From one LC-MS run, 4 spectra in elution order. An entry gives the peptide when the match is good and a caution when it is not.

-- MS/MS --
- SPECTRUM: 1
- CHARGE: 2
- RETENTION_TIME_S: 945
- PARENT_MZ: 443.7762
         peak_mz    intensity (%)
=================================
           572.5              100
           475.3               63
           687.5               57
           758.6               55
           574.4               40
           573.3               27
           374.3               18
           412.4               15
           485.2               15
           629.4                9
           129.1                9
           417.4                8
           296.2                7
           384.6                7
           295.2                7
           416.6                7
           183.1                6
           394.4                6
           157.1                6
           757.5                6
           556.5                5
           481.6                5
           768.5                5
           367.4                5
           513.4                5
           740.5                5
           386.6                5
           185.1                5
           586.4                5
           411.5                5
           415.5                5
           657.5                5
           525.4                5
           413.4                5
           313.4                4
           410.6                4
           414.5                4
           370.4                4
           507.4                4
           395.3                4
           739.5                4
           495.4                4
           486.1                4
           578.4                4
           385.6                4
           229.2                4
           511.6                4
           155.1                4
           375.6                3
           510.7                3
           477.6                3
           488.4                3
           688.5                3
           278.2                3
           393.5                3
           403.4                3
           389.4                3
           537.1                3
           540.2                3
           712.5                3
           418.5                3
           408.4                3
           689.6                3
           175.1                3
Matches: {"KALVTGAAR": "fairly high"}
Backbone bonds with an ion: 6 of 8
Peak assignments: b2-NH3 = 183.1 | b3-H2O = 295.2 | b3-NH3 = 296.2 | b3 = 313.4 | y4 = 374.3 | b4-H2O = 394.4 | b4 = 412.4 | b4 13C = 413.4 | y5 = 475.3 | b5-H2O = 495.4 | b5 = 513.4 | y6 = 574.4 | y7 = 687.5 | y7 13C = 688.5 | b8 = 712.5 | y8-H2O = 740.5 | y8 = 758.6

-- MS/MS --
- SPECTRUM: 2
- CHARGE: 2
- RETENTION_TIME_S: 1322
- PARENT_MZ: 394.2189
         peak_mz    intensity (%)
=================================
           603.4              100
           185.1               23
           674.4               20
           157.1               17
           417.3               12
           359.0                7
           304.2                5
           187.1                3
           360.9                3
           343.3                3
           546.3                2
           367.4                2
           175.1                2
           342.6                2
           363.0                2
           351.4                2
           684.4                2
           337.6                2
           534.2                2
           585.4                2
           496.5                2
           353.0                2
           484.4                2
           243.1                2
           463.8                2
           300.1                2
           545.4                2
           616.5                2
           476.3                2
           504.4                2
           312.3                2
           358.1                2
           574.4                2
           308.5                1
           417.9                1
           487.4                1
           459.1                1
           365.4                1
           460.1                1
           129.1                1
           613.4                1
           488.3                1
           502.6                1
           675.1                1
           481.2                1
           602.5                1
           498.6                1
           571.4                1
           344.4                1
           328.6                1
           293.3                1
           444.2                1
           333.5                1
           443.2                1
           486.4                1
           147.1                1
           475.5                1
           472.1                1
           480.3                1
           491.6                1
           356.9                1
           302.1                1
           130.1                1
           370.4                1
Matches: {"LAGEIER": "fairly high", "LAGIEER": "very low"}
Different peptides fit this precursor.
Backbone bonds with an ion: 6 of 6
Peak assignments under the best match: a2 or y1-H2O = 157.1 | y1 = 175.1 | b2 = 185.1 | y2 = 304.2 | y6 2+ = 337.6 | y3 = 417.3 | y4 = 546.3 | y5 = 603.4 | y6 = 674.4

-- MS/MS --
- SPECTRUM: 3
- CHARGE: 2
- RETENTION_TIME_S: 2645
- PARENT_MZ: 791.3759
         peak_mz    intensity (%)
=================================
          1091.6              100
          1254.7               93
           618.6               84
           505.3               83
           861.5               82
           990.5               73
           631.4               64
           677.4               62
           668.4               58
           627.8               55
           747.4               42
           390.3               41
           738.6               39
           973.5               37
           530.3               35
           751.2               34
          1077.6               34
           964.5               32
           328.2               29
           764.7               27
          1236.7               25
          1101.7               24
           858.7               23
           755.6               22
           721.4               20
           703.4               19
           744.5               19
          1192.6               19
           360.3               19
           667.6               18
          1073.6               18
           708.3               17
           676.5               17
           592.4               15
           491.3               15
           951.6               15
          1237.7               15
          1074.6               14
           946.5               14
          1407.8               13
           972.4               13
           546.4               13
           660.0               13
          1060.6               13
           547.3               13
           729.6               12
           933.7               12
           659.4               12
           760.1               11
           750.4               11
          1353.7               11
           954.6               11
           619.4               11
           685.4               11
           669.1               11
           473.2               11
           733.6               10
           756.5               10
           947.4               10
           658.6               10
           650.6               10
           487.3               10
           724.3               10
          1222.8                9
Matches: {"TESYQDNLTGLANR": "high"}
Backbone bonds with an ion: 10 of 13
Peak assignments: y3 = 360.3 | y4 = 473.2 | y9 2+ = 487.3 | y5 = 530.3 | b5-NH3 = 592.4 | y6 = 631.4 | y12 2+ = 676.5 | b6 = 724.3 | y7 = 744.5 | b8 = 951.6 | y9 = 973.5 | b10-H2O = 1091.6 | y10 = 1101.7 | b13 = 1407.8

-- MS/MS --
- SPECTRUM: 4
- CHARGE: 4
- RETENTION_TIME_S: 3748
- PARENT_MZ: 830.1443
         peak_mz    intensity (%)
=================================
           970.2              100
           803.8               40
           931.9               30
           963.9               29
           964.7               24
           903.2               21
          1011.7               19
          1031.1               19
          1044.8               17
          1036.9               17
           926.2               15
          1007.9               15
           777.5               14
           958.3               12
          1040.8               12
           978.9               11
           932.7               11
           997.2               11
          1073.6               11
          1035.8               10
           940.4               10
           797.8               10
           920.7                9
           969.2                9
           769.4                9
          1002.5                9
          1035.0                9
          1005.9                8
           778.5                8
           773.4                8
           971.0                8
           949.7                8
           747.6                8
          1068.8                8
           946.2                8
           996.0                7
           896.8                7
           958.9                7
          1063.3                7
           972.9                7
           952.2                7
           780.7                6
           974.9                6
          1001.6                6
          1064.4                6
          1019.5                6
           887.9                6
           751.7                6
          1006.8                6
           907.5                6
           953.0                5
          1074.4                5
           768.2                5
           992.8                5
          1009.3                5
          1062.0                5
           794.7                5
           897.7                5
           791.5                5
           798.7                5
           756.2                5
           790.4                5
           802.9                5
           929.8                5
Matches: unidentified

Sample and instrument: Cleaved with trypsin. Fragments were measured at unit resolution, so match them within 0.5 m/z.